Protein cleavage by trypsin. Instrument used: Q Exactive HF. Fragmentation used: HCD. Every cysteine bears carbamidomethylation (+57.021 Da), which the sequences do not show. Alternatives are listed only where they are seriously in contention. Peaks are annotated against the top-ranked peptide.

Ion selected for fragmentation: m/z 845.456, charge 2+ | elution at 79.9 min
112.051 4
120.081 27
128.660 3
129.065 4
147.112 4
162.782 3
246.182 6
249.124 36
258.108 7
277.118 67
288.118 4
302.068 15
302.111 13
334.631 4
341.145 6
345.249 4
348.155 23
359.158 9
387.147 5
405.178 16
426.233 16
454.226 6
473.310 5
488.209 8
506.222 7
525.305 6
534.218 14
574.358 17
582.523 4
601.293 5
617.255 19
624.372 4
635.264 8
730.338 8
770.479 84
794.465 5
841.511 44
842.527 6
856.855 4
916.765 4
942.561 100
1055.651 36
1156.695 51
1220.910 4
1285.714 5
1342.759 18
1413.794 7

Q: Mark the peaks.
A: 147.112 -> y1, 246.182 -> y2, 345.249 -> y3, 473.310 -> y4, 574.358 -> y5, 770.479 -> y7, 841.511 -> y8, 942.561 -> y9, 1055.651 -> y10, 1156.695 -> y11, 1342.759 -> y13, 1413.794 -> y14, 277.118 -> b2, 348.155 -> b3, 405.178 -> b4, 534.218 -> b5, 635.264 -> b6, 617.255 -> b6-H2O, 730.338 -> b7-H2O, 249.124 -> a2, 506.222 -> a5, 129.065 -> int. AG, 258.108 -> int. EAG, 288.118 -> int. GET, 359.158 -> int. AGET, 426.233 -> int. PVTQ, 525.305 -> int. PVTQV, 624.372 -> int. PVTQVV, 120.081 -> imm(F)

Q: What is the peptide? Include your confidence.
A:
- FEAGETITAPVTQVVK: firm, 99%

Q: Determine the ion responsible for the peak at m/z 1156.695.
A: The annotation at m/z 1156.695 is y11, which stands for the last 11 residues (TITAPVTQVVK), charge 1+.

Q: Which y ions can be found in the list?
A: y1, y2, y3, y4, y5, y7, y8, y9, y10, y11, y13 and y14.

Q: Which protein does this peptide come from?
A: 30S ribosomal protein S1 (BSQ50_06255, A0A3Q8CP39, Liquorilactobacillus nagelii), residues 112 to 127; number of other genes with the same peptide: 1.

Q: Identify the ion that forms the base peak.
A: The ion at m/z 942.561 is y9, corresponding to the last 9 residues (TAPVTQVVK), charge 1+.